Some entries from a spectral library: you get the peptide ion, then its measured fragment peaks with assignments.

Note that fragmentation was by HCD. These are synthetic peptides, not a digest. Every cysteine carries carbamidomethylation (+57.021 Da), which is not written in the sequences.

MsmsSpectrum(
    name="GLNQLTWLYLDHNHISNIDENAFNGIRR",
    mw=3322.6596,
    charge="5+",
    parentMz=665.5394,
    mz=[110.071, 120.081, 129.065, 129.102, 130.065, 132.077, 136.076, 143.118, 159.092, 171.113, 175.119, 183.149, 187.088, 197.129, 209.055, 215.138, 226.082, 243.109, 249.159, 251.166, 252.110, 253.092, 255.148, 260.139, 272.176, 277.154, 288.134, 293.160, 300.172, 356.194, 383.206, 401.220, 417.239, 474.263, 501.323, 538.784, 569.334, 596.298, 596.792, 598.339, 652.836, 669.669, 702.341, 708.345, 709.861, 710.361, 740.033, 745.397, 745.702, 746.039, 753.375, 794.394, 794.717, 800.060, 809.922, 837.753, 870.440, 878.445, 926.949, 927.462, 935.472, 1004.001, 1061.513, 1191.578],
    h=[37, 41, 9, 27, 14, 22, 41, 100, 53, 22, 37, 10, 11, 10, 9, 9, 23, 32, 17, 11, 17, 10, 8, 29, 17, 10, 29, 8, 11, 12, 8, 11, 12, 15, 9, 37, 12, 18, 12, 9, 10, 12, 8, 18, 10, 12, 10, 9, 9, 19, 47, 12, 13, 27, 28, 15, 9, 27, 8, 9, 23, 21, 14, 9],
    ion=["H immonium", "F immonium", "", "", "", "", "Y immonium", "a2", "W immonium", "b2", "y1", "", "", "internal LT-H2O", "", "internal LT", "", "internal NQ", "internal LY-CO", "y4^2", "internal HN", "internal DH", "", "internal TW-CO", "internal WL-CO", "internal LY", "internal TW", "", "internal WL", "internal LNQ", "internal LTW-H2O", "internal LTW", "y7^2", "y8^2", "y4", "y9^2", "", "y10^2", "", "y5-NH3", "y11^2", "y17^3", "", "", "y12^2", "y12^2 iso1", "", "", "y19^3", "y19^3 iso1", "y13^2", "", "", "y20^3", "y14^2", "y21^3", "", "y15^2", "y16-NH3^2", "", "y16^2", "y17^2", "y18^2", "y10"]
)
P(correct): 0.99

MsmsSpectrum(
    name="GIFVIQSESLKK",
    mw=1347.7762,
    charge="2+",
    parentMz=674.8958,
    mz=[120.081, 129.102, 130.086, 143.082, 143.118, 147.113, 169.097, 171.113, 185.165, 211.144, 219.149, 247.144, 256.166, 261.156, 273.160, 275.208, 298.139, 318.181, 341.254, 360.229, 369.249, 388.292, 389.255, 408.191, 417.250, 431.265, 466.775, 475.324, 502.339, 516.308, 523.221, 530.334, 545.788, 546.764, 553.257, 581.332, 589.843, 603.306, 604.366, 652.261, 657.379, 658.394, 665.332, 665.836, 665.891, 666.329, 666.389, 669.308, 682.302, 691.399, 745.426, 765.345, 795.388, 801.448, 802.432, 819.458, 893.399, 924.429, 932.542, 980.436, 995.466, 1031.610, 1092.521, 1178.678],
    h=[20, 7, 3, 6, 16, 14, 4, 12, 2, 10, 8, 7, 28, 2, 8, 7, 3, 68, 6, 2, 4, 3, 13, 2, 45, 2, 10, 8, 6, 23, 3, 15, 4, 100, 2, 3, 91, 22, 5, 6, 5, 4, 3, 4, 9, 4, 9, 2, 4, 28, 2, 6, 5, 4, 9, 46, 5, 6, 70, 21, 5, 26, 42, 16],
    ion=["F immonium", "y1-H2O", "y1-NH3", "", "a2", "y1", "", "b2", "", "", "internal FV-CO", "internal FV", "", "", "", "y2", "", "b3", "", "internal IFV", "", "y3", "a4", "", "b4", "", "y8^2", "y4", "a5", "y9^2", "", "b5", "", "", "", "y10-NH3^2", "y10^2", "", "y5", "", "", "b6", "", "", "prec-H2O^2", "", "prec-H2O^2 iso1", "", "", "y6", "b7", "", "", "y7-H2O", "y7-NH3", "y7", "", "", "y8", "", "", "y9", "", "y10"]
)
P(correct): 0.99

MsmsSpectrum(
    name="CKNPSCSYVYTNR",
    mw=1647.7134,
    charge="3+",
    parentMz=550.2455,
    mz=[129.102, 133.043, 136.076, 175.119, 223.108, 235.144, 251.102, 263.139, 277.140, 280.136, 289.133, 289.162, 294.134, 319.639, 326.674, 351.147, 360.152, 363.155, 365.144, 372.161, 374.149, 390.210, 403.176, 403.669, 408.207, 408.660, 409.156, 417.665, 444.687, 464.740, 476.194, 481.187, 481.681, 485.200, 490.192, 494.222, 499.197, 513.905, 531.739, 534.734, 535.228, 539.726, 540.222, 543.882, 544.245, 544.582, 553.273, 569.250, 584.234, 587.260, 619.750, 623.779, 652.341, 670.276, 680.797, 747.291, 815.405, 816.312, 834.323, 902.437, 979.379, 997.387, 1062.467, 1096.456],
    h=[3, 8, 20, 2, 3, 5, 3, 4, 7, 8, 3, 3, 4, 2, 6, 4, 3, 6, 8, 5, 6, 21, 4, 2, 4, 8, 3, 11, 4, 3, 8, 2, 3, 26, 16, 3, 20, 4, 4, 5, 2, 3, 3, 4, 3, 4, 100, 3, 2, 6, 2, 3, 65, 7, 2, 5, 18, 6, 13, 18, 2, 15, 7, 4],
    ion=["", "a1", "Y immonium", "y1", "internal SY-CO", "internal YV-CO", "internal SY", "internal YV", "y4^2", "", "b2", "y2", "b5^2", "", "y5^2", "", "", "", "b6-H2O^2", "", "b6^2", "y3", "b3", "", "y6^2", "b7-H2O^2", "b7-NH3^2", "b7^2", "", "", "", "", "", "", "b8-H2O^2", "", "b8^2", "", "y8^2", "", "", "b9-H2O^2", "b9-NH3^2", "", "prec-H2O^3", "prec-H2O^3 iso1", "y4", "b5-H2O", "", "b5", "", "y10^2", "y5", "", "", "b6", "y6", "b7-H2O", "b7", "y7", "b8-H2O", "b8", "y8", "b9"]
)
P(correct): 0.99

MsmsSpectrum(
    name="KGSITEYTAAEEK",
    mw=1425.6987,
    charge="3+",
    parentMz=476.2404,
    mz=[129.103, 130.049, 136.076, 147.113, 148.060, 173.091, 235.143, 258.144, 265.117, 274.140, 276.156, 299.665, 324.664, 376.201, 386.239, 387.185, 390.198, 397.189, 400.230, 405.200, 406.196, 417.723, 418.218, 431.720, 440.725, 450.281, 453.241, 458.213, 460.650, 464.234, 464.562, 466.746, 467.238, 469.278, 469.907, 470.236, 487.288, 514.271, 519.267, 520.271, 537.317, 547.273, 566.778, 572.321, 584.302, 592.302, 598.325, 607.302, 616.331, 630.312, 643.311, 648.320, 690.319, 691.307, 751.390, 761.387, 766.415, 779.393, 781.408, 793.368, 803.396, 811.384, 862.429, 880.443],
    h=[4, 3, 35, 3, 4, 3, 3, 3, 2, 7, 7, 5, 12, 3, 7, 3, 2, 3, 2, 5, 11, 4, 4, 10, 13, 6, 3, 6, 3, 6, 15, 6, 15, 9, 4, 100, 5, 4, 3, 3, 5, 45, 4, 3, 5, 2, 4, 2, 48, 2, 2, 40, 5, 5, 2, 3, 3, 23, 3, 2, 5, 14, 6, 5],
    ion=["y1-H2O", "", "Y immonium", "y1", "", "internal TA", "b5-H2O^2", "y2-H2O", "internal YT", "y5^2", "y2", "b6-H2O^2", "y6^2", "", "b4", "y3-H2O", "b7^2", "y7-H2O^2", "", "y3", "y7^2", "", "", "b8-H2O^2", "b8^2", "", "", "", "", "", "", "", "b9-H2O^2", "b5-H2O", "", "prec-H2O^3", "b5", "", "", "", "", "y5", "", "", "", "", "b6-H2O", "", "b6", "y6-H2O", "", "y6", "", "", "", "b7-H2O", "", "b7", "", "y7-H2O", "", "y7", "b8-H2O", "b8"]
)
P(correct): 0.99

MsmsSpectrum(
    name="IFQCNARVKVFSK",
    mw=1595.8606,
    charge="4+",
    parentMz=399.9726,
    mz=[120.081, 129.103, 147.113, 165.102, 233.165, 234.144, 259.107, 261.160, 276.134, 371.702, 371.951, 372.198, 381.213, 395.717, 403.557, 434.235, 434.568, 434.897, 440.240, 440.570, 446.244, 467.796, 480.283, 483.587, 489.263, 489.592, 495.267, 524.816, 543.785, 595.824, 596.314, 604.832, 660.349, 668.862, 678.349, 686.338],
    h=[14, 3, 2, 3, 18, 1, 1, 6, 6, 2, 2, 1, 2, 1, 7, 2, 2, 2, 25, 52, 38, 1, 1, 5, 3, 9, 100, 3, 1, 3, 3, 26, 5, 7, 1, 3],
    ion=["F immonium", "y1-H2O", "y1", "", "a2", "y2", "", "b2", "internal FQ", "y12^4", "y12^4 iso1", "y12^4 iso2", "y3", "prec-NH3^4", "y10^3", "", "", "", "", "", "y11^3", "y8^2", "y4", "", "", "", "y12^3", "y9^2", "", "y10-H2O^2", "y10-NH3^2", "y10^2", "y11-NH3^2", "y11^2", "", ""]
)
P(correct): 0.99